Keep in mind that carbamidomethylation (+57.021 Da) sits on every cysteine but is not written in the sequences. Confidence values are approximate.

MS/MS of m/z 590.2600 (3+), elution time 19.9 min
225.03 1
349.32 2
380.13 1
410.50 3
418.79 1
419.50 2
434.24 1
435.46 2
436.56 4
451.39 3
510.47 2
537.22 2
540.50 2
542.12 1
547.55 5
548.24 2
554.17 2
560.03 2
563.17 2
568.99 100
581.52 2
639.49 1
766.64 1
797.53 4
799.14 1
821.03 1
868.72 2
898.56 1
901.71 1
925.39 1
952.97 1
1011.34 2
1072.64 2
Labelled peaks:
435.46: y3+ +CKK
451.39: y7++
797.53: b7+
547.55: y14-H2O+++
Peptide call: [Gln->pyro-Glu]-QLREETGAGM[Oxidation]M[Oxidation]DCKK 90%
PTMs: cyclisation to pyroglutamate on the N-terminus, oxidation on M10 and oxidation on M11
Error: -0.5 ppm
Intensity explained: 9%
Backbone bonds with an ion: 3 of 14
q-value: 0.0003
Observed mass: 1767.758 Da
Order not shown by the fragments: Q1-G7, G9-D12, C13-K15

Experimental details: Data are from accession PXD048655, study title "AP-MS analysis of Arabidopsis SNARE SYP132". Organism: Arabidopsis thaliana. Sample conditions: material: plasma membrane fraction, GFP-trap co-immunoprecipitate. The digesting enzyme was trypsin. For these measurements the instrument was LTQ Orbitrap Elite and fragmentation was done by CID. MS2 resolution: low (0.5 m/z tolerance).